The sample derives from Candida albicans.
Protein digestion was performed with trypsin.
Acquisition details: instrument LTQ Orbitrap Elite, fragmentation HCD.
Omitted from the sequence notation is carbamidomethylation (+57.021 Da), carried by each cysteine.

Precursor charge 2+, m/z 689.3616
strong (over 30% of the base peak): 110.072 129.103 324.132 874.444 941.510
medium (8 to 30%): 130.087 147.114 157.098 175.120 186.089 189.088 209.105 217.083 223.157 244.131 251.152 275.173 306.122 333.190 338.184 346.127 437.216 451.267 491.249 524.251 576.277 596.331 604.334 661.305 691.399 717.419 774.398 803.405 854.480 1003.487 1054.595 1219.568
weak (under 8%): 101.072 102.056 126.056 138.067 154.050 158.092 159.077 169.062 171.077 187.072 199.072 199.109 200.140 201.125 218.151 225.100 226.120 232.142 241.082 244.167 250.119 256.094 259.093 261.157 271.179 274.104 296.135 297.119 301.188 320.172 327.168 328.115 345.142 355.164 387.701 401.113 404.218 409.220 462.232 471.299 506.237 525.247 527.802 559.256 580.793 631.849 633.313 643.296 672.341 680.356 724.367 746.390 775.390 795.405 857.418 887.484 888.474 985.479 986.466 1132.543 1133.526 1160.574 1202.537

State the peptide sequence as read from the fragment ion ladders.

The precursor's neutral mass is 1376.709 Da, given m/z 689.3616 and charge 2+.

For the y series, read from the C-terminus and start from water plus a proton (19.018):
y1 147.114: +128.096 = K
y2 218.151: +71.037 = A
y3 275.173: +57.022 = G
y4 404.218: +129.045 = E
y5 491.249: +87.031 = S
y6 604.334: +113.085 = L/I
y7 717.419: +113.085 = L/I
y8 854.480: +137.061 = H
y9 941.510: +87.030 = S
y10 1054.595: +113.085 = L/I
Subtract the last y ion from the whole peptide (MH+): 323.12 = a gap that may be H + W (this step gives no order)

From a start of one proton (1.007), the b ions read from the N-terminal end:
b 187.072: +186.065 = a gap that may be W, or A + D, or E + G (this step gives no order)
b 324.132: +137.060 = H
b 437.216: +113.084 = L/I
b 524.251: +87.035 = S
b 661.305: +137.054 = H
b 774.398: +113.093 = L/I
b 887.484: +113.086 = L/I
b 1160.574: +273.090 = a gap that this step does not resolve
From the final b ion to the whole peptide (MH+ minus water): 199.13 = a gap that may be A + K (this step gives no order)

So far the sequence reads <gap 186.065>HLSHLLSEGAK, with masses in place of the unread parts. I and L are not distinguished.

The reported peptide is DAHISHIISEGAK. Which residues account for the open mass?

- DA: calculated 186.064, observed 186.065
Calculated mass 1376.705 Da; observed 1376.709 Da.

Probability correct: 99%
Labelled peaks: {"102.056": "Imm-E", "110.072": "Imm-H", "129.103": "y1-H2O", "130.087": "y1-NH3", "147.114": "y1", "159.077": "a2", "169.062": "b2-H2O", "187.072": "b2", "189.088": "int(SE-CO)", "199.072": "int(SE-H2O)", "200.140": "y2-H2O", "201.125": "y2-NH3", "209.105": "int(AH)", "217.083": "int(SE)", "218.151": "y2", "223.157": "int(HI-CO)", "225.100": "int(SH)", "251.152": "int(HI)", "256.094": "int(SEG-H2O)", "274.104": "int(SEG)", "275.173": "y3", "296.135": "a3", "306.122": "b3-H2O", "320.172": "int(HIS-H2O)", "324.132": "b3", "338.184": "int(HIS)", "345.142": "int(SEGA)", "387.701": "b7^2", "404.218": "y4", "409.220": "a4", "437.216": "b4", "451.267": "int(ISHI)", "491.249": "y5", "506.237": "b5-H2O", "524.251": "b5", "527.802": "y10^2", "580.793": "b11^2", "596.331": "y11^2", "604.334": "y6", "631.849": "y12^2", "633.313": "a6", "643.296": "b6-H2O", "661.305": "b6", "680.356": "p-H2O^2", "717.419": "y7", "774.398": "b7", "854.480": "y8", "887.484": "b8", "941.510": "y9", "1054.595": "y10", "1160.574": "b11"}
Probable co-eluting peptide: GVSEEANLNETGR, 2+, precursor 688.33. Ions: b2 157.098, y1 175.120, y2 232.142, b3 244.131, y3 333.190, y4 462.232, y5 576.277, y7 803.405, y8 874.444, y9 1003.487, y11 1219.568